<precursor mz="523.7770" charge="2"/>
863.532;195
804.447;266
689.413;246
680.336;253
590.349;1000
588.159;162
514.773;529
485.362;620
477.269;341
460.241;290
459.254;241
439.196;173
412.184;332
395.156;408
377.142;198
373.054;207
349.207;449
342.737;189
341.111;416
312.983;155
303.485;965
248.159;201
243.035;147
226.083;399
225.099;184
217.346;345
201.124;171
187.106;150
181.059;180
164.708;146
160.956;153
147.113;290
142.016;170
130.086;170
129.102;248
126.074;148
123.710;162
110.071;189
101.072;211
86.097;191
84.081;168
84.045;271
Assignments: 84.045 is imm Q-NH3; 84.081 is imm K-NH3; 86.097 is imm L/I; 101.072 is a1; 129.102 is y1-H2O; 130.086 is y1-NH3; 147.113 is y1; 225.099 is b2-H2O; 226.083 is b2-NH3; 248.159 is y2; 341.111 is b3-NH3; 349.207 is y3; 439.196 is b4-H2O; 459.254 is y4-H2O; 460.241 is y4-NH3; 477.269 is y4; 514.773 is precursor-H2O++; 590.349 is y5; 680.336 is b6-H2O; 689.413 is y6; 804.447 is y7
Match: QNDVLQTTK (firm)
Modified residues: none
Theoretical neutral mass: 1045.5404 Da
Precursor error: -0.9 ppm
Bonds covered: 7 of 8
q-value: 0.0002
Order taken from the database: Q1-N2

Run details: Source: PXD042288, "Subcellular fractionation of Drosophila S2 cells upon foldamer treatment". This one is from Drosophila melanogaster. Proteins were digested with trypsin. Fragmentation was carried out by HCD, with Q Exactive HF as the instrument.